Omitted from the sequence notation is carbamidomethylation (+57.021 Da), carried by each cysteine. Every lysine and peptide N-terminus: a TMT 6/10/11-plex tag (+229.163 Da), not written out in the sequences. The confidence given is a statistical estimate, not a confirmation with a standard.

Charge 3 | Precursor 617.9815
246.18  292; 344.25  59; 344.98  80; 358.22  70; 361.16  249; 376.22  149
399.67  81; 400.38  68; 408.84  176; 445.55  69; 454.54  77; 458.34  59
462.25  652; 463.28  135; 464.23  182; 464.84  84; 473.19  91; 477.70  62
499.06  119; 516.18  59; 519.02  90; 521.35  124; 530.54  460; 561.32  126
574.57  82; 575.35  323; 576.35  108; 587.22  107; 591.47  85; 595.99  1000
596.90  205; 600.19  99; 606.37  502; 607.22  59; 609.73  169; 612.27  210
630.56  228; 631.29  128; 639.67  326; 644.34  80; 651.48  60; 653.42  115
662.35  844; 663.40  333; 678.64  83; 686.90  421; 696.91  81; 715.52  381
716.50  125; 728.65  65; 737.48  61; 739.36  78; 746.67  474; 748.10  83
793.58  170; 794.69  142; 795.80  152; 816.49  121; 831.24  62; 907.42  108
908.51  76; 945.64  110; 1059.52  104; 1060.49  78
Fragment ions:
246.18,y2
344.25,y3-NH3
358.22,b5^2+
361.16,y3
454.54,y8^2+
458.34,b2
462.25,y4
463.28,y4 iso1
464.23,b7-H2O^2+
473.19,b7^2+
519.02,y9^2+
521.35,b8-H2O^2+
530.54,b8^2+
575.35,y5
576.35,y5 iso1
595.99,b9^2+
612.27,prec-H2O^3+
630.56,b10-H2O^2+
639.67,b10^2+
644.34,y6-H2O
662.35,y6
663.40,y6 iso1
686.90,b11-H2O^2+
715.52,b5
716.50,b5 iso1
737.48,b12-H2O^2+
746.67,b12^2+
816.49,b6
907.42,y8
908.51,y8 iso1
945.64,b7
1059.52,b8
1060.49,b8 iso1
First choice: IN[Deamidated]GTVTENMSLTDAR
Certainty: good, 95%
Lower-ranked matches: none
Modifications: deamidation on N2
Formula: C73[13C]4H131N20[15N]O29S
Bonds covered: 10 of 14
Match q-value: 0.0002
Residues whose order the peaks leave open: I1-N2, G3-V5, A14-R15

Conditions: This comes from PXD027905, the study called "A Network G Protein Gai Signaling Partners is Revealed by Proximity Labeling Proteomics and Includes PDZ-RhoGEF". Derived from Homo sapiens. Digest: trypsin. Instrument: Orbitrap Fusion, CID. Fragment tolerance: 0.5 m/z.